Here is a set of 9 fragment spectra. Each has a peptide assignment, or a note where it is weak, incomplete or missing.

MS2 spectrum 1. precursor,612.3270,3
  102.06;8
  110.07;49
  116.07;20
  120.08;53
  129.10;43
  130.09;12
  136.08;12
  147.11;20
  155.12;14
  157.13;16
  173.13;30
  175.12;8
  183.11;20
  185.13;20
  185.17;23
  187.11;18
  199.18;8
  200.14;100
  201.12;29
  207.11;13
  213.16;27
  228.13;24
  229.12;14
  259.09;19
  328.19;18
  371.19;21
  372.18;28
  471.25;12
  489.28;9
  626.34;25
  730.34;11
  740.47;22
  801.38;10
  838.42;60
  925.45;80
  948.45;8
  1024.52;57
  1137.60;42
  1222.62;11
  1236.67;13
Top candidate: NLE(me)DIVIVSPDHGGVTR (fairly high); alternatively NLED(me)IVIVSPDHGGVTR (very low)
Fragment assignments, assuming the first:
175.12 → y1
489.28 → y5
626.34 → y6
838.42 → y8
925.45 → y9
1024.52 → y10
1137.60 → y11
1236.67 → y12
228.13 → b2
371.19 → b3
200.14 → a2
173.13 → internal VT-CO
183.11 → internal VT-H2O
185.17 → internal IV-CO
187.11 → internal VS
201.12 → internal VT
213.16 → internal IV
229.12 → internal DI
259.09 → internal E(me)D
328.19 → internal DIV
372.18 → internal LE(me)D
471.25 → internal E(me)DIV
110.07 → Imm-H

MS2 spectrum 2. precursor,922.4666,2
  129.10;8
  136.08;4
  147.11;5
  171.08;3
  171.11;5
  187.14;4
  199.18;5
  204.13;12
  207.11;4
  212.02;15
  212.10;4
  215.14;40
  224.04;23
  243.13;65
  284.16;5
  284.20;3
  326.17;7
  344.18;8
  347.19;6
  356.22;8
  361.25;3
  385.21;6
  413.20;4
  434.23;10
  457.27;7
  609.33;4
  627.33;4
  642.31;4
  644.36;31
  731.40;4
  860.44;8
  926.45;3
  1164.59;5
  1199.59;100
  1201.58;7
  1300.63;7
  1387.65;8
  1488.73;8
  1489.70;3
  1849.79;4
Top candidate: unidentified

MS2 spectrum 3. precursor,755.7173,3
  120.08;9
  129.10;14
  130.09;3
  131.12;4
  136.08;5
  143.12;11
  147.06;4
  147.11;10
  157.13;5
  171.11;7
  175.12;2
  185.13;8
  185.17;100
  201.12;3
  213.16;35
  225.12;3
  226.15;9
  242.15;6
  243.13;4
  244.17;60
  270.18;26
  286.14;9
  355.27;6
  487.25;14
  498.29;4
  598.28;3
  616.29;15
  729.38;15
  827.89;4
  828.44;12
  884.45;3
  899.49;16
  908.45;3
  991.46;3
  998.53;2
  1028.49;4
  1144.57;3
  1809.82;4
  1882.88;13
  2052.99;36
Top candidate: no peptide assigned

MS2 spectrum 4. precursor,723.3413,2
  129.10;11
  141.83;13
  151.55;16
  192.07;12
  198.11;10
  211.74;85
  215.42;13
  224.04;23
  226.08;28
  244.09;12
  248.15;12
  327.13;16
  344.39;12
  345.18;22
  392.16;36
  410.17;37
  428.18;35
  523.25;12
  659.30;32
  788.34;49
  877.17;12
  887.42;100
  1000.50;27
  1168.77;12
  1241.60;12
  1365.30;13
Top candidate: ENTTIVEGAGET(-h2o)DK (very low); alternatively ENTTIVEGAGETD(-h2o)K (very low)
Fragment assignments, assuming the first:
345.18 → y3
659.30 → y7
788.34 → y8
887.42 → y9
1000.50 → y10
244.09 → b2
129.10 → y1-H2O
226.08 → b2-H2O
327.13 → b3-H2O
428.18 → b4-H2O

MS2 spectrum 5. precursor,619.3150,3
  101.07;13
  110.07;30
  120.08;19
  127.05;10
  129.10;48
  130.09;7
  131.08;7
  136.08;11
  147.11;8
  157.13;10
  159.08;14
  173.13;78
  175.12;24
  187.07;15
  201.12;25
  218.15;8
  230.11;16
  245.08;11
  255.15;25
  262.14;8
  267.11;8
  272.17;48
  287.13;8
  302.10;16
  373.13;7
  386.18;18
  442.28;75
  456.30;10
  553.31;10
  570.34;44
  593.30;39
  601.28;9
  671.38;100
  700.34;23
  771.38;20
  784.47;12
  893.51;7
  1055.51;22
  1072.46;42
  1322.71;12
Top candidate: not identified

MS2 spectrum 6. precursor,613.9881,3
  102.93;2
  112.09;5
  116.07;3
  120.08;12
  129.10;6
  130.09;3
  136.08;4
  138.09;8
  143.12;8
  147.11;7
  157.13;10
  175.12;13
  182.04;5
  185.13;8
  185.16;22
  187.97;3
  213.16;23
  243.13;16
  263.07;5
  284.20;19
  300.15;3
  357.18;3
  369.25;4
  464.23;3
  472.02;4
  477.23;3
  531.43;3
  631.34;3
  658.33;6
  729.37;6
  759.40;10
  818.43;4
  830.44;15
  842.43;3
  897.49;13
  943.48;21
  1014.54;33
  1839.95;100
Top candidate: RMLQEAVDALIDN(-nh3)GRR (low)
Fragment assignments:
175.12 → y1
243.13 → y4²⁺
357.18 → y6²⁺
897.49 → y8
842.43 → y15²⁺
658.33 → b5
729.37 → b6
943.48 → b8
1839.95 → precursor
112.09 → Imm-R-NH3

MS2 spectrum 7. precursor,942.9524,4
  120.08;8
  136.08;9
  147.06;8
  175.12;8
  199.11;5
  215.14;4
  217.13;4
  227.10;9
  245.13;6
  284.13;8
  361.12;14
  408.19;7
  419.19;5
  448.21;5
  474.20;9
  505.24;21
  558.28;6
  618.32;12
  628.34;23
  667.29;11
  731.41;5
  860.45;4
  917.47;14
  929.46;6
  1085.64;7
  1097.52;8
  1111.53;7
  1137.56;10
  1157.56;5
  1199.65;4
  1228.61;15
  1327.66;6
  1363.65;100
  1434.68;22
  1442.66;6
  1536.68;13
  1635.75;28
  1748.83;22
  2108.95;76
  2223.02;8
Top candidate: PFYMQPASDREDVVLC[+71.0371]ADLIAPEGYGEIIGGSER (fairly high)
Fragment assignments:
175.12 → y1
448.21 → y4
505.24 → y5
618.32 → y6
731.41 → y7
860.45 → y8
917.47 → y9
1137.56 → y11
1363.65 → y13
1434.68 → y14
245.13 → b2
408.19 → b3
667.29 → b5
1536.68 → b13
1635.75 → b14
1748.83 → b15
2108.95 → b18
217.13 → a2
199.11 → internal PE-CO
227.10 → internal PE
284.13 → internal PEG
361.12 → internal C[+71.0371]AD
474.20 → internal LC[+71.0371]AD
120.08 → Imm-F
136.08 → Imm-Y

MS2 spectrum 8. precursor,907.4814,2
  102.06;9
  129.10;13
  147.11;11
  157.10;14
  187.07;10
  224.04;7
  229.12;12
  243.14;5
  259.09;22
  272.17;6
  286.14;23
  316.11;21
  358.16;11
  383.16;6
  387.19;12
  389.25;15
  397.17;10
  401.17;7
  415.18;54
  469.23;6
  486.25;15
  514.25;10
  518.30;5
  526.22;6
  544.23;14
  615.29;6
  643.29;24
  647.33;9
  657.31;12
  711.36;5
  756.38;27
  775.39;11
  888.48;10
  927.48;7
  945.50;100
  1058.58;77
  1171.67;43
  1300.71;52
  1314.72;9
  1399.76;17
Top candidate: none found

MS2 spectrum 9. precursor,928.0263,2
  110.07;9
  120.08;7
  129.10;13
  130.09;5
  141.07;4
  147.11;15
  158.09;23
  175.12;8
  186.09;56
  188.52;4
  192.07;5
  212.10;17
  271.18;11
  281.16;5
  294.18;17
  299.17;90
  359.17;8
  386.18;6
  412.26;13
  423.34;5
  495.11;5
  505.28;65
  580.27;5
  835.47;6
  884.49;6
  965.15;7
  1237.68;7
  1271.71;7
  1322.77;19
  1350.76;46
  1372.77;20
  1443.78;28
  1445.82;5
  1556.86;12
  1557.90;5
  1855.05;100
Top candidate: NAIIATGSRPIE(me)LPNFK (medium); alternatively NAIIATGSR(me)PIELPNFK (very low)
Fragment assignments, assuming the first:
147.11 → y1
294.18 → y2
505.28 → y4
1271.71 → y11
1372.77 → y12
1443.78 → y13
1556.86 → y14
186.09 → b2
299.17 → b3
412.26 → b4
884.49 → b9
1237.68 → b12
1350.76 → b13
129.10 → y1-H2O
130.09 → y1-NH3
281.16 → b3-H2O
158.09 → a2
271.18 → a3
1322.77 → a13
1855.05 → precursor
212.10 → internal PN
359.17 → internal PNF
120.08 → Imm-F

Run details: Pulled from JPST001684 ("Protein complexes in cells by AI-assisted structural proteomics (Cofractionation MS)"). The sample is from Bacillus subtilis subsp. subtilis str. 168. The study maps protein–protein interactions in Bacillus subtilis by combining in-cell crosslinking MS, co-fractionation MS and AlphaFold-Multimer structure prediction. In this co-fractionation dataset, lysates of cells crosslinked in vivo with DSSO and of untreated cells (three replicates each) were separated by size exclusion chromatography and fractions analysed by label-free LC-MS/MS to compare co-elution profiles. Proteolysis was carried out with trypsin. The instrument in this experiment was Q Exactive.